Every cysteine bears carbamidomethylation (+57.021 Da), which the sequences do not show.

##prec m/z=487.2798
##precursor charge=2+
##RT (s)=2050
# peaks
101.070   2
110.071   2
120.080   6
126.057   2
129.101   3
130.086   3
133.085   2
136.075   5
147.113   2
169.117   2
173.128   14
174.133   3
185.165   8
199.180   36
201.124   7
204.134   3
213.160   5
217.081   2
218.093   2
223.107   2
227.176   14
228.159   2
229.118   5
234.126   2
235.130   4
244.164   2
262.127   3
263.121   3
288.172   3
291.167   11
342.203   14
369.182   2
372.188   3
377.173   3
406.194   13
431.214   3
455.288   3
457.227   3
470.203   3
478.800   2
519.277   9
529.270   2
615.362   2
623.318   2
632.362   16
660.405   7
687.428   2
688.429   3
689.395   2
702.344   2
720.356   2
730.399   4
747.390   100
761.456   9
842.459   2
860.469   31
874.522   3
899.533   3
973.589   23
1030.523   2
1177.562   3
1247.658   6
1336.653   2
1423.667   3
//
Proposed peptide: ILDLIDSGK
Chance of being right: 0.99
Formula: C43H76N10O15 | Calculated mass: 972.5492 Da | Error: -4.2 ppm | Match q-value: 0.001 | From protein: Aldehyde dehydrogenase domain-containing protein (A0A1Z5LI79) | Species: Ornithodoros moubata
Labelled peaks:
y1-NH3	130.09
y1	147.11
a2	199.18
int(LD-CO)	201.12
y2	204.13
b2	227.18
int(LD)	229.12
y3	291.17
b3	342.20
y4	406.19
b4	455.29
int(DLID)	457.23
y5	519.28
y6	632.36
y7	747.39
y8-H2O	842.46
y8	860.47

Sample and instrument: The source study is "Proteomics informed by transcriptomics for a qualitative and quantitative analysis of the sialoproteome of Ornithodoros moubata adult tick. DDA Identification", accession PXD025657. Taxon: Ornithodoros moubata. Saliva of adult Ornithodoros moubata ticks was analysed separately for females and males to characterise the salivary proteome. Three biological replicate saliva pools per sex were run by label-free DDA LC-MS/MS. Recorded for this sample: material: saliva; time: adult. enzyme=trypsin. Spectrometer: TripleTOF 6600.